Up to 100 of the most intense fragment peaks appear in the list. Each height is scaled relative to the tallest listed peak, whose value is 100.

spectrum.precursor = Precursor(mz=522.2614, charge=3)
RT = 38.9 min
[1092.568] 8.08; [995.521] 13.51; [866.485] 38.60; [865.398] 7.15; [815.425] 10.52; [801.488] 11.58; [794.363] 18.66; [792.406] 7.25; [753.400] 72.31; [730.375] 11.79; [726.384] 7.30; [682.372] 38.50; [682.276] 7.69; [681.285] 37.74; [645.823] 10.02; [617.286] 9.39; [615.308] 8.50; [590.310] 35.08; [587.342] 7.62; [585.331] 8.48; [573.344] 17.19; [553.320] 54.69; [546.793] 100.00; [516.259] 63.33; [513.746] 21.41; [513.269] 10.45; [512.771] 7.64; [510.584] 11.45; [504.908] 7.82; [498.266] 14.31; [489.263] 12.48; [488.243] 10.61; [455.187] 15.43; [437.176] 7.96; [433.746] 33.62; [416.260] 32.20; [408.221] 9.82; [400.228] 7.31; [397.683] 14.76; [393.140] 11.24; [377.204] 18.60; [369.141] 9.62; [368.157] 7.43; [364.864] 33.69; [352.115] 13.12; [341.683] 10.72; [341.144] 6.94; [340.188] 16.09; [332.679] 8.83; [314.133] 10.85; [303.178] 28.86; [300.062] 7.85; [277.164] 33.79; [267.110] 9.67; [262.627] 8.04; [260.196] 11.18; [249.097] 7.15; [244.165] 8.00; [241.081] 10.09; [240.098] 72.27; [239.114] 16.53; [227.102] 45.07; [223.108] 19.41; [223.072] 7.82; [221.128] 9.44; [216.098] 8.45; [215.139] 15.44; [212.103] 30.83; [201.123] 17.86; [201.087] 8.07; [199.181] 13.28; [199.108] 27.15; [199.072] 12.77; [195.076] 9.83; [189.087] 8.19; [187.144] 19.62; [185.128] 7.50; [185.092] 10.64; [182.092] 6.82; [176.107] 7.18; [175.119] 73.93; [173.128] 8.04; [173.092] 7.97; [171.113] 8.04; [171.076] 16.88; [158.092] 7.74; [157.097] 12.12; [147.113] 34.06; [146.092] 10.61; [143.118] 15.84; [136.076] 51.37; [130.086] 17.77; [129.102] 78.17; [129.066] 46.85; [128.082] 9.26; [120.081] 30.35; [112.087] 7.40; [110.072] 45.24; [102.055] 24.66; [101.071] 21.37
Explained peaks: 175.12 -> y1, 303.18 -> y2, 416.26 -> y3, 553.32 -> y4, 277.16 -> y4 2+, 341.68 -> y5 2+, 753.40 -> y6, 377.20 -> y6 2+, 866.49 -> y7, 433.75 -> y7 2+, 995.52 -> y8, 498.27 -> y8 2+, 546.79 -> y9 2+, 590.31 -> y10 2+, 158.09 -> y1-NH3, 332.68 -> y5-H2O 2+, 489.26 -> y8-H2O 2+, 645.82 -> y11-H2O 2+, 239.11 -> b2-H2O, 240.10 -> b2-NH3, 368.16 -> b3-H2O, 369.14 -> b3-NH3, 455.19 -> b4-H2O, 681.29 -> b6-H2O, 794.36 -> b7-H2O, 865.40 -> b8-H2O, 101.07 -> a1, 516.26 -> precursor-H2O 3+, 157.10 -> internal SP-CO, 173.09 -> internal AE-CO, 185.09 -> internal SP, 185.13 -> internal LA, 199.11 -> internal PE-CO, 201.09 -> internal AE, 227.10 -> internal PE, 249.10 -> internal EH-H2O, 267.11 -> internal EH, 314.13 -> internal ESP, 340.19 -> internal PEL, 102.06 -> E immonium, 110.07 -> H immonium, 112.09 -> R-NH3 immonium
Leading candidate: QQESPELAEHLQR
ID confidence: near certain
Lower-ranked matches: nothing close
Calculated monoisotopic mass: 1563.7641 Da; Explained intensity: 56%; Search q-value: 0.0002; Source protein: Separin (Espl1, P60330); Residues: 1642-1654; Protein's organism: Mus musculus; Measured neutral mass: 1563.762 Da; Residues the ladder does not order: Q1-E3

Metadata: The sample analysed here came from Mus musculus. The sample: strain: E14 mouse embryonic stem cells; material: cell lysate; genotype: stable expression of human PADI4; extract: cyclic peptide pull-down. Digested with trypsin. Fragment spectra were generated by HCD and measured on Q Exactive.